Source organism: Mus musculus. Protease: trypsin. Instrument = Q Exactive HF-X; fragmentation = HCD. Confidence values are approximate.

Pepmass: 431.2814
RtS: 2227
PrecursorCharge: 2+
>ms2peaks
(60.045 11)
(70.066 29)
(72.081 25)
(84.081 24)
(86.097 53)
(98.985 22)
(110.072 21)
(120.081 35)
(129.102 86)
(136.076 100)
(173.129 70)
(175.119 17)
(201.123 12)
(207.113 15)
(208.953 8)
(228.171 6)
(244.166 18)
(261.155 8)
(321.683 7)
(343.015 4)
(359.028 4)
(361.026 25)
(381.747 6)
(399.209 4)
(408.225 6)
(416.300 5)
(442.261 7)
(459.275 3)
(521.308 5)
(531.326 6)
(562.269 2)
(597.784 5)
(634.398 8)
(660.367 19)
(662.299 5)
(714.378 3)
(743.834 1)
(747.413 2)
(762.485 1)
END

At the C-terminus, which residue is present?
K, lysine.

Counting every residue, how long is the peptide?
7 amino acid residues.

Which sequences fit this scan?
1) VKILFNK: 0.98

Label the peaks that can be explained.
129.102 is y1-18; 86.097 is imm(L/I); 120.081 is imm(F); 72.081 is imm(V); 84.081 is imm(K-17); 261.155 is y2; 408.225 is y3; 228.171 is b2; 381.747 is y6(2+); 521.308 is y4; 762.485 is y6

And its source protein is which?
Polypyrimidine tract-binding protein 1 (Ptbp1, P17225), residues 391 to 397.

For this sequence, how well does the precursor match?
The deviation from the calculated m/z of 431.2815 is -0.1 ppm.

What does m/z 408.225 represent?
The identity of the m/z 408.225 peak is y3: the last 3 residues (FNK), charge 1+.

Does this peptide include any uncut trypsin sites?
1, on the C-terminal side of K2.